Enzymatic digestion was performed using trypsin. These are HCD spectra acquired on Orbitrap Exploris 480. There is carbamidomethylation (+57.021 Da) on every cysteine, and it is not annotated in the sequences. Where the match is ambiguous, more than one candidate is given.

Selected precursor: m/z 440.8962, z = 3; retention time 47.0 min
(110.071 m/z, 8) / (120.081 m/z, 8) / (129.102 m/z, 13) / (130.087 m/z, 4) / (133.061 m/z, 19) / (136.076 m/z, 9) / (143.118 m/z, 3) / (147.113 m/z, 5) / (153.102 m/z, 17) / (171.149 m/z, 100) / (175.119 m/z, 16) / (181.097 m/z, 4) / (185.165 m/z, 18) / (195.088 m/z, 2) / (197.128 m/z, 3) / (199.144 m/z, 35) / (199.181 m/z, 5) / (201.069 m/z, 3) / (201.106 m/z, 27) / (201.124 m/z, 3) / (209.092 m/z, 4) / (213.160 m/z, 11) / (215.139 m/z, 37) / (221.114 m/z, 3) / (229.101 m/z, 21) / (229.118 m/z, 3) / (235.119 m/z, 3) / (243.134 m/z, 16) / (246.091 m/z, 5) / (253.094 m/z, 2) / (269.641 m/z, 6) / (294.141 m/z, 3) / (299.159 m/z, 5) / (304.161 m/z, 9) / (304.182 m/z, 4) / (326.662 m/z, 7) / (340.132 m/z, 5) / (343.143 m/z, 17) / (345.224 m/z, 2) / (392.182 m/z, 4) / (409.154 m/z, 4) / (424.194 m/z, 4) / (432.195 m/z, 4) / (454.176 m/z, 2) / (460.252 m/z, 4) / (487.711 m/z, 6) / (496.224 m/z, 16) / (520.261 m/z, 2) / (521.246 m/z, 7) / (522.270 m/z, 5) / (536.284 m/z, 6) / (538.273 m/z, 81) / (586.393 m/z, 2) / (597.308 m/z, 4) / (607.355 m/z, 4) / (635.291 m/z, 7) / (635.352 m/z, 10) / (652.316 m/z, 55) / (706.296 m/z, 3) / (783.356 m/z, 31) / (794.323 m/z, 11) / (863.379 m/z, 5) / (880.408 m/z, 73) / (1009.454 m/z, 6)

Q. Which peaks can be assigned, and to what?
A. {"175.12": "y1 +R", "304.16": "y2 +E", "221.11": "y3++ +H", "538.27": "y4 +P", "269.64": "y4++", "652.32": "y5 +N", "326.66": "y5++", "783.36": "y6 +M", "392.18": "y6++", "880.41": "y7 +P", "1009.45": "y8 +E", "199.14": "b2 +VV", "424.19": "y3-NH3", "520.26": "y4-H2O", "521.25": "y4-NH3", "635.29": "y5-NH3", "863.38": "y7-NH3", "432.20": "y7-NH3++", "496.22": "y8-H2O++", "171.15": "a2", "185.17": "internal VL-CO", "201.11": "internal PM-CO", "213.16": "internal VL", "215.14": "internal LE-CO", "229.10": "internal PM", "235.12": "internal PH", "243.13": "internal LE", "246.09": "internal MN", "343.14": "internal PMN", "706.30": "internal PMNPHE", "110.07": "immonium H"}

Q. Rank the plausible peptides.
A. VVLEPMNPHER
Certainty: firm

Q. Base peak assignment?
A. Identity of m/z 171.149: a2 - the first 2 residues (VV), charge 1+, minus CO.

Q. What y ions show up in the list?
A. y1, y2, y3, y4, y5, y6, y7 and y8.